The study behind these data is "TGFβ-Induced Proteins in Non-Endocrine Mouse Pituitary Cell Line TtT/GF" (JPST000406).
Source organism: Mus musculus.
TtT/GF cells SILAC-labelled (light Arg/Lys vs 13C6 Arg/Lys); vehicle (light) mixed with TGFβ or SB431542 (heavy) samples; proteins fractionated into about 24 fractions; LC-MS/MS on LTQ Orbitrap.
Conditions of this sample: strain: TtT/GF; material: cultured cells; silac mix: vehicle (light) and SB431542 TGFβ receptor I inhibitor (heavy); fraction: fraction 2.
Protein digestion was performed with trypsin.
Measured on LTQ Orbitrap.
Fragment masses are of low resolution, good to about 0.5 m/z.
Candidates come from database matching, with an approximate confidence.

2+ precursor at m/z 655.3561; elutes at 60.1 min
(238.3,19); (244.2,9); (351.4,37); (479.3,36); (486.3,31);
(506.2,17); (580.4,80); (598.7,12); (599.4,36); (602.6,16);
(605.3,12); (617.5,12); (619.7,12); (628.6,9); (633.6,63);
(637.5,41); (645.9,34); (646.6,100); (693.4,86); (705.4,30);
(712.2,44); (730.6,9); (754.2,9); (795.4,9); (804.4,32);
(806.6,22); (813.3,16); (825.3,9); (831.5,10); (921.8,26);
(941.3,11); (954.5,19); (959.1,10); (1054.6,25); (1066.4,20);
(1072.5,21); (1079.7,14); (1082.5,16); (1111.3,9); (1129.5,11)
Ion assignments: 238.3 -> y2 | 351.4 -> y3 | 479.3 -> y4 | 580.4 -> y5 | 693.4 -> y6 | 806.6 -> y7 | 921.8 -> y8 | 1079.7 -> y10 | 617.5 -> b6 | 730.6 -> b7 | 831.5 -> b8 | 1072.5 -> b10 | 1129.5 -> b11 | 486.3 -> b5-H2O | 599.4 -> b6-H2O | 813.3 -> b8-H2O | 1054.6 -> b10-H2O | 646.6 -> prec-H2O 2+
Top candidate: ETSADILTQIGR[Label:13C(6)]
ID confidence: very high
Mods: a heavy SILAC label on R12; Theoretical neutral mass: 1308.6981 Da; Precursor error: -0.3 ppm; Cleavages seen: 9 of 11; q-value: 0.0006; Source protein: Voltage-gated monoatomic cation channel TMEM109 (Tmem109, Q3UBX0); Protein positions: 48-59; Precursor neutral mass: 1308.698 Da